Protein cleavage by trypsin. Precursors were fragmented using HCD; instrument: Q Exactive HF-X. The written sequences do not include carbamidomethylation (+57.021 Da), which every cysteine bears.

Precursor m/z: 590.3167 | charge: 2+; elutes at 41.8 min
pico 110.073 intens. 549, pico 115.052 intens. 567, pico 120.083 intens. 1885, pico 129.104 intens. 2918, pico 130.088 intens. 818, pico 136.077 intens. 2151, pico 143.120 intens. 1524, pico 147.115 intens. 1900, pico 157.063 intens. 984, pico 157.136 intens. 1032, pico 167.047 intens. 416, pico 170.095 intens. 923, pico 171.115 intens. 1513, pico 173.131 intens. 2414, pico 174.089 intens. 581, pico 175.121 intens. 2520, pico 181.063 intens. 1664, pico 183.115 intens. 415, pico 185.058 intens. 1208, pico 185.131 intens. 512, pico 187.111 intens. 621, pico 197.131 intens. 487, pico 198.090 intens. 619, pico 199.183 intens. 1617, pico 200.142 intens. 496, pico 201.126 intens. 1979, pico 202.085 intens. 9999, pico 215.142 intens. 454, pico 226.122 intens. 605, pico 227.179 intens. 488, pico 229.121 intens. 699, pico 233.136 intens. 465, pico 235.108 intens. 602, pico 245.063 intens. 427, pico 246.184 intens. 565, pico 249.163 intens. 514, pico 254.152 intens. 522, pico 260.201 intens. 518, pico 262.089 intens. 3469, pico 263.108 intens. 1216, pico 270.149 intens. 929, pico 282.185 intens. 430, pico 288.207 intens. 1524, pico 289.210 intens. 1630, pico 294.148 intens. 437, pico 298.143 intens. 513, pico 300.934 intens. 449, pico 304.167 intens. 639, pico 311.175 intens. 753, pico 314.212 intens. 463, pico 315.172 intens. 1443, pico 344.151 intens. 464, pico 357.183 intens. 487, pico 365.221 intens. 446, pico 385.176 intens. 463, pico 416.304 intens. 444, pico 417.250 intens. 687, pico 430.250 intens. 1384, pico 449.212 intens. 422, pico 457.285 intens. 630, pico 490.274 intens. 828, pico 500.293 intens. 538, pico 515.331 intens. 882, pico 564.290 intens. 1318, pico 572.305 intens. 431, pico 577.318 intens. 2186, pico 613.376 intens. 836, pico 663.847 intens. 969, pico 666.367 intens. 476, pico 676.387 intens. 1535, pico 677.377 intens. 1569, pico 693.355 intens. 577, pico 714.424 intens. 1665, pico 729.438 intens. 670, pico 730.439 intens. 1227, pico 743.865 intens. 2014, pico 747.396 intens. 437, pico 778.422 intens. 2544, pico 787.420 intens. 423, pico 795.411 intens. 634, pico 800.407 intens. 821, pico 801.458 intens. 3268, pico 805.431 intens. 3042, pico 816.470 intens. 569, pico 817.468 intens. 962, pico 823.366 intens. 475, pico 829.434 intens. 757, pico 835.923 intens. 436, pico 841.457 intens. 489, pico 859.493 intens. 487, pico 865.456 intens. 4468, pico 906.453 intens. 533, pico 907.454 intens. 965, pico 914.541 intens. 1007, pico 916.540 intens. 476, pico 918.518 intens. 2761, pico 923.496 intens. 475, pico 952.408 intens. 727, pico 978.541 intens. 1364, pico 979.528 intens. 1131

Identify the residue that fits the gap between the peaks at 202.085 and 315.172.
For a gap of 113.087, the match is leucine or isoleucine (L/I), with residue mass 113.084.

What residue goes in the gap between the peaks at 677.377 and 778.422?
Observed 101.045, residue mass 101.048, matched to threonine (T).

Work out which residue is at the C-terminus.
Residue: arginine (R).

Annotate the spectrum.
175.121 -> y1, 304.167 -> y2, 417.250 -> y3, 564.290 -> y4, 677.377 -> y5, 778.422 -> y6, 865.456 -> y7, 978.541 -> y8, 202.085 -> b2, 315.172 -> b3, 500.293 -> y4-CH4SO, 613.376 -> y5-CH4SO, 714.424 -> y6-CH4SO, 801.458 -> y7-CH4SO, 914.541 -> y8-CH4SO, 185.058 -> b2-NH3, 298.143 -> b3-NH3, 385.176 -> b4-NH3, 174.089 -> a2, 449.212 -> int. STLM(+15.99)

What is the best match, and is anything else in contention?
* SNLSTLM(+15.99)LER [99%]

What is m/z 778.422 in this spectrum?
Assignment for m/z 778.422: y6, i.e. the last 6 residues (TLMLER), charge 1+.